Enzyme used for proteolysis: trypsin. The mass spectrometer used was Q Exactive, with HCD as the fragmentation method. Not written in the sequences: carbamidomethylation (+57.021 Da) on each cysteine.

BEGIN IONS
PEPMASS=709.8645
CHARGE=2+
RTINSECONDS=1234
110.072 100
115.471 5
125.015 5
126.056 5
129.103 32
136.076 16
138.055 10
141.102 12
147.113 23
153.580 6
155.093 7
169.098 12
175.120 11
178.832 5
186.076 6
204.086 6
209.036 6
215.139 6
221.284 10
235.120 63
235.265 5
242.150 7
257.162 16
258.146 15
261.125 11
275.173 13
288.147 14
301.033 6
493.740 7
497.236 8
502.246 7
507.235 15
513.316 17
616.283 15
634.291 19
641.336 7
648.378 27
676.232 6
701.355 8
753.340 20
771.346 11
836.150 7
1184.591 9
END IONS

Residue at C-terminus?
Lysine (K).

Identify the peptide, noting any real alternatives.
HPAVNDHPYLQK
Certainty: 99%
Not ruled out: none close

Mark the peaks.
110.072 (imm. H); 129.103 (y1-H2O); 136.076 (imm. Y); 141.102 (internal PA-CO); 147.113 (y1); 169.098 (internal PA); 235.120 (b2); 242.150 (internal LQ); 257.162 (y2-H2O); 258.146 (y2-NH3); 261.125 (internal PY); 275.173 (y2); 288.147 (b3-H2O); 497.236 (internal PAVND); 502.246 (b5-NH3); 507.235 (b9-H2O++); 616.283 (b6-H2O); 634.291 (b6); 641.336 (y11++); 648.378 (y5); 701.355 (p-NH3++); 753.340 (b7-H2O); 771.346 (b7); 1184.591 (y10)

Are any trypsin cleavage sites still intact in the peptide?
Count: 0.